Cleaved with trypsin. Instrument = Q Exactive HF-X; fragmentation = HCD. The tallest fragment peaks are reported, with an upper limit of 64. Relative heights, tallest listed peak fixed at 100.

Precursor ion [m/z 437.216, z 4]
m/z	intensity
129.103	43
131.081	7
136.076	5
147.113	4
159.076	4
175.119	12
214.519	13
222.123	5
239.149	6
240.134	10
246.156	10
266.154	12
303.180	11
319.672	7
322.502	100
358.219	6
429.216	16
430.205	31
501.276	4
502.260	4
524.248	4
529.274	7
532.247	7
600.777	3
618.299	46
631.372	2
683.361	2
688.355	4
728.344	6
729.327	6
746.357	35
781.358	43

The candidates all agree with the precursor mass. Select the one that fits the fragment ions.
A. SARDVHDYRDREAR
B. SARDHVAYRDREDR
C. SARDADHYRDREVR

Final answer: A, SARDVHDYRDREAR. b and y ions that find a matching peak: 8 for A, 3 for B and 3 for C.

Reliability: near certain
Fragment ions: 131.081 = a2, 136.076 = imm. Y, 159.076 = b2, 175.119 = y1, 246.156 = y2, 266.154 = y4++, 322.502 = y7+++, 430.205 = b4, 501.276 = a5, 529.274 = b5, 532.247 = y8-NH3++, 600.777 = y9-NH3++, 781.358 = b7